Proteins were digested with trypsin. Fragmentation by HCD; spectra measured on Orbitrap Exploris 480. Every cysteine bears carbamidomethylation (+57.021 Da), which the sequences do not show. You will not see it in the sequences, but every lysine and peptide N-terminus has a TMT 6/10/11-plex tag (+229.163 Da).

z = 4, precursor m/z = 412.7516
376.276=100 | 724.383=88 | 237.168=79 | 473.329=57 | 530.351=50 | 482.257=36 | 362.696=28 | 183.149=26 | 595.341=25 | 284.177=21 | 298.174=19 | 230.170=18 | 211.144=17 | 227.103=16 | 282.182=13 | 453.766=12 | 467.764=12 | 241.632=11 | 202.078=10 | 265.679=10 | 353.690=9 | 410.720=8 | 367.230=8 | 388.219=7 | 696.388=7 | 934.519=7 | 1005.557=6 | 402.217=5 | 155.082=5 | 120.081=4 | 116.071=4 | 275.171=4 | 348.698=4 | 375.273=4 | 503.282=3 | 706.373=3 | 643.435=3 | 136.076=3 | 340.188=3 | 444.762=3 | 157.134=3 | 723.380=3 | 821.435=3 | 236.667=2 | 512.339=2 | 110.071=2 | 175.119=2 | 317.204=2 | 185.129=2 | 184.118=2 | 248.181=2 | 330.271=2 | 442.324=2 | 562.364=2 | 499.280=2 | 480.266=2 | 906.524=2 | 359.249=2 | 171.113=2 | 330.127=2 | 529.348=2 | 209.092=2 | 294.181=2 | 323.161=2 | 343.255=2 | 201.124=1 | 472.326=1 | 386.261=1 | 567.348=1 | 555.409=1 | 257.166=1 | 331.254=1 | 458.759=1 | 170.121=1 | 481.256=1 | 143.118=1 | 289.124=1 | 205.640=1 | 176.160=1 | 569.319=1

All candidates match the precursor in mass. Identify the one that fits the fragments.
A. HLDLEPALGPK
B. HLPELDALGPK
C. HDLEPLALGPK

C

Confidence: 99%
Fragment matches: immonium H (110.07), int LG-CO (143.12), int GP (155.08), int LA-CO (157.13), int LG (171.11), int PL-CO (183.15), b1^2 (184.12), int LA (185.13), int EP-H2O (209.09), int PL (211.14), int EP (227.10), whole tag (230.17), y2^2 (237.17), b2^2 (241.63), y3-NH3^2 (257.17), y3^2 (265.68), int PLA (282.18), b3^2 (298.17), int LEP (340.19), b4-H2O^2 (353.69), y1-NH3 (359.25), b4^2 (362.70), b1 (367.23), y1 (376.28), b5-H2O^2 (402.22), b6-H2O^2 (458.76), b6^2 (467.76), y2 (473.33), b2 (482.26), b7^2 (503.28), y3-H2O (512.34), y3 (530.35), a3 (567.35), b3 (595.34), y4 (643.44), a4 (696.39), b4-H2O (706.37), b4 (724.38), b5 (821.44), a6 (906.52), b6 (934.52), b7 (1005.56)